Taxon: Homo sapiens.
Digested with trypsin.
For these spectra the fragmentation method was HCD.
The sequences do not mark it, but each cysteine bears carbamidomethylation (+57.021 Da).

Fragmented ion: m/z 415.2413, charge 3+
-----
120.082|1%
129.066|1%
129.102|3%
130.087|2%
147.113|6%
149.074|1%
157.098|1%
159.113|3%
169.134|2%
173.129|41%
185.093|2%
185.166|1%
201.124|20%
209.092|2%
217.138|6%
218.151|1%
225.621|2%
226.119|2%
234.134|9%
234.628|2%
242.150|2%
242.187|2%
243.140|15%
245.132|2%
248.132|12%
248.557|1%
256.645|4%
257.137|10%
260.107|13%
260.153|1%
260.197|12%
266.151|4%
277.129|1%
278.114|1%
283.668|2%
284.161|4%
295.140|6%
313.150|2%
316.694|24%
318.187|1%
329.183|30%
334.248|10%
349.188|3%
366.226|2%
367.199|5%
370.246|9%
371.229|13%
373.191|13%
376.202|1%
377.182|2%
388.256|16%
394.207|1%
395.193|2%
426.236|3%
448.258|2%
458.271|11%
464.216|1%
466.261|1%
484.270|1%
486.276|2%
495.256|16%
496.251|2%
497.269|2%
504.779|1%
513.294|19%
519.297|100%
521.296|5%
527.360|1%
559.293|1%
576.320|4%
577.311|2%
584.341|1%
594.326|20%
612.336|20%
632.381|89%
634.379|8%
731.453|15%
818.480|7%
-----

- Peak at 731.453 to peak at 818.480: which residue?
  The gap equals 87.027 and corresponds to serine (S), which has a residue mass of 87.032.

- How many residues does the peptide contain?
  Peptide length = 11 residues.

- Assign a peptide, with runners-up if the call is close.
  SLQPSVLMQLK, probability 99%

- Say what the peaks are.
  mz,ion
147.113,y_1
260.197,y_2
388.256,y_3
519.297,y_4
260.153,y_4^2+
632.381,y_5
316.694,y_5^2+
731.453,y_6
366.226,y_6^2+
818.480,y_7
458.271,y_8^2+
201.124,b_2
329.183,b_3
426.236,b_4
612.336,b_6
129.102,y_1-H2O
130.087,y_1-NH3
242.187,y_2-H2O
370.246,y_3-H2O
371.229,y_3-NH3
513.294,y_9-H2O^2+
495.256,b_5-H2O
594.326,b_6-H2O
173.129,a_2
584.341,a_6
157.098,internal PS-CO
185.093,internal PS
217.138,internal LM-CO
226.119,internal QP
242.150,internal LQ
245.132,internal LM
260.107,internal MQ
266.151,internal PSV-H2O
284.161,internal PSV
295.140,internal QPS-H2O
313.150,internal QPS
373.191,internal LMQ
486.276,internal LMQL

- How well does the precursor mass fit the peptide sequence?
  The calculated value is m/z 415.2408, and the resulting error is +1.2 ppm.

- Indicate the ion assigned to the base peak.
  The peak at m/z 519.297 is y_4: the last 4 residues (MQLK), charge 1+.